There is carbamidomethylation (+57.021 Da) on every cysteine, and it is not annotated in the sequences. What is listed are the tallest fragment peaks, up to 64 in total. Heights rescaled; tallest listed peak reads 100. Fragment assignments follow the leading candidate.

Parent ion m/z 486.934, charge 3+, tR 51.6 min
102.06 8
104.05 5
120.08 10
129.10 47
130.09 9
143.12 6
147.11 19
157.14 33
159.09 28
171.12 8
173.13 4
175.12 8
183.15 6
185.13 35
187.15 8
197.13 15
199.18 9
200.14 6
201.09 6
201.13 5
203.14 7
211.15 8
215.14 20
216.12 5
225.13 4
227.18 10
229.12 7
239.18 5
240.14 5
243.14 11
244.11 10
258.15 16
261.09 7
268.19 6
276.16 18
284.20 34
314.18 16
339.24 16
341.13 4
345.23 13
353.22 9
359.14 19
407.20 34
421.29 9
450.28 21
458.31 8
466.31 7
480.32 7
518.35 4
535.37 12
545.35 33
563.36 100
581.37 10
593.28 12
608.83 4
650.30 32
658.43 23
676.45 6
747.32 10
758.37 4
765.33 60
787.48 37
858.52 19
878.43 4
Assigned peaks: 147.11 y1 | 276.16 y2 | 407.20 y3 | 593.28 y4 | 650.30 y5 | 765.33 y6 | 878.43 y7 | 608.83 y10^2+ | 243.14 b2 | 581.37 b5 | 129.10 y1-18 | 130.09 y1-17 | 258.15 y2-18 | 747.32 y6-18 | 225.13 b2-18 | 353.22 b3-18 | 450.28 b4-18 | 563.36 b5-18 | 676.45 b6-18 | 102.06 a1 | 215.14 a2 | 183.15 int. PL-28 | 199.18 int. LI-28 | 201.13 int. ID-28 | 211.15 int. PL | 216.12 int. GW-28 | 227.18 int. LI | 229.12 int. ID | 244.11 int. GW | 261.09 int. ME | 339.24 int. IKP | 359.14 int. DGW | 104.05 imm. M | 159.09 imm. W
Assignment: EIKPLIDGWMEK (prob. 99%)
Modifications: none; Theoretical neutral mass: 1457.7588 Da; Bond coverage: 8 of 11; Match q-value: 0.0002; Order taken from the database: E1-I2, K3-L5
Probable second peptide in the scan: LAELSLGLR (2+), giving 175.12 y1 | 185.13 b2 | 314.18 b3 | 345.23 y3 | 458.31 y4 | 545.35 y5 | 658.43 y6 | 787.48 y7 | 858.52 y8

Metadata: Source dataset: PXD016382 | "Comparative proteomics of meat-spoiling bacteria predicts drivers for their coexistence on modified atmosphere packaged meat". Experimental condition: material: bacterial cells; medium: meat simulation medium; time: exponential growth phase. Digestion enzyme: trypsin. Run on Q Exactive HF-X, fragmented with HCD.